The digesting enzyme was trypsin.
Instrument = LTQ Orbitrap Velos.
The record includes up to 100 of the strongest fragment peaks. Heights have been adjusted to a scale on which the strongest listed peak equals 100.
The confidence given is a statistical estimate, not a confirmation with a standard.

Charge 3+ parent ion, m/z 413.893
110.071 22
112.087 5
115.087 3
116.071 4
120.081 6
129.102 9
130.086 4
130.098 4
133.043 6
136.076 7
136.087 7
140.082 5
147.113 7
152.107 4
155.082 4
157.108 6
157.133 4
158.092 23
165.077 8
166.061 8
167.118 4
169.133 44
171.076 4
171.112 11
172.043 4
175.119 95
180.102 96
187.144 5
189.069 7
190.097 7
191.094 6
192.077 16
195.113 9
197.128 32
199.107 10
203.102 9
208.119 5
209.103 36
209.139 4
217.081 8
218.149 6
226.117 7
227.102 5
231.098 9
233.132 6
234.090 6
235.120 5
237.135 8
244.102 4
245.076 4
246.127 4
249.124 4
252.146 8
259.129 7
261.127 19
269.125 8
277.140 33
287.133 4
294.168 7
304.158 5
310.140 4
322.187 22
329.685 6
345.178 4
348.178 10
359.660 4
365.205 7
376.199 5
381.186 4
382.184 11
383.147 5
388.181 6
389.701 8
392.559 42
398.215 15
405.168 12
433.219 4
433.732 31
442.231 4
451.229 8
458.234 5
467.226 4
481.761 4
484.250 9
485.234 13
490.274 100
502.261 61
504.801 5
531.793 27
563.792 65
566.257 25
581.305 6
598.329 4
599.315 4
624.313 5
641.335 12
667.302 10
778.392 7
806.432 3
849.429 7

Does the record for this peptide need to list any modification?
Yes, report oxidation on M2.

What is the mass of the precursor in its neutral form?
A neutral mass of 1238.657 Da follows from (m/z − 1.00728) × 3.

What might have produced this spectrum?
IM(+15.99)IAHRPTER
How sure: very strong

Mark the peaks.
110.071: immonium H, 112.087: immonium R-NH3, 157.108: y1-H2O, 158.092: y1-NH3, 175.119: y1, 197.128: b2-CH4SO, 233.132: a2, 261.127: b2, 287.133: y2-NH3, 304.158: y2, 322.187: IAH internal, 329.685: y5^2+, 365.205: AHR internal, 376.199: y9^3+, 388.181: y3-NH3, 389.701: y6-NH3^2+, 392.559: parent-CH4SO^3+, 398.215: y6^2+, 433.732: y7^2+, 481.761: y8-NH3^2+, 484.250: y4-H2O, 485.234: y4-NH3, 490.274: y8^2+, 502.261: y4, 531.793: y9-CH4SO^2+, 563.792: y9^2+, 641.335: y5-NH3, 778.392: y6-NH3, 849.429: y7-NH3